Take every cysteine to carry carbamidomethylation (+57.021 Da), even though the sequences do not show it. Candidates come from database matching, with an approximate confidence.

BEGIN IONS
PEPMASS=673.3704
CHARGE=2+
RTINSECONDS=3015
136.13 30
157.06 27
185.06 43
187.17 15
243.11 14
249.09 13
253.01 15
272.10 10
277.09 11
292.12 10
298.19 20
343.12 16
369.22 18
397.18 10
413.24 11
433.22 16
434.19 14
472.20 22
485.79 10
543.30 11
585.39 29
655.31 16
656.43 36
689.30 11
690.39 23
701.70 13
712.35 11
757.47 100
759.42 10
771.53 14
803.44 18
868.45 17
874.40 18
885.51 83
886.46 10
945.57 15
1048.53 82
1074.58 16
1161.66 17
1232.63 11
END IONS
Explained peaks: 343.12 y3 +SAR[Label:13C(6)15N(4)]; 472.20 y4 +E; 585.39 y5 +I; 656.43 y6 +A; 757.47 y7 +T; 885.51 y8 +Q; 1048.53 y9 +Y; 1232.63 y11 +AL; 298.19 b3 +LAL; 690.39 b6 +YQT; 874.40 b8 +AI; 868.45 y8-NH3; 157.06 a2; 433.22 a4; 185.06 y1 or b2; 1161.66 y10 or b11; 136.13 Imm-Y; 886.46 y8 iso1
Suggested sequence: LALYQTAIESAR[Label:13C(6)15N(4)]
Conf.: 0.99
Modifications: a heavy SILAC label on R12; Calculated monoisotopic mass: 1344.7277 Da; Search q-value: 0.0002; Taxon: Homo sapiens; Measured neutral mass: 1344.726 Da; Order not shown by the fragments: A2-L3, S10-R12

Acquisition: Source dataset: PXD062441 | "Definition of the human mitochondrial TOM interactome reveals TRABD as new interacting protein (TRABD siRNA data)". Taxon: Homo sapiens. The study maps the human mitochondrial TOM complex interactome and identifies TRABD as a new interactor. In this dataset, HEK293 cells were treated with TRABD siRNA or non-targeting siRNA, SILAC labelled, and lysates were mixed to measure the effect of TRABD knockdown on the cellular proteome, in four biological replicates with a label switch. Recorded for this sample: strain: HEK293 Flp-In T-REx; material: whole cell lysate; medium: SILAC DMEM high glucose with 10% dialyzed FBS; time: 72 h after siRNA transfection; silac mix: TRABD siRNA versus non-targeting siRNA. Proteins were proteolysed with trypsin. The instrument was Orbitrap Ascend, and the fragmentation method was HCD. Low-resolution MS/MS; allow 0.5 m/z on fragment masses.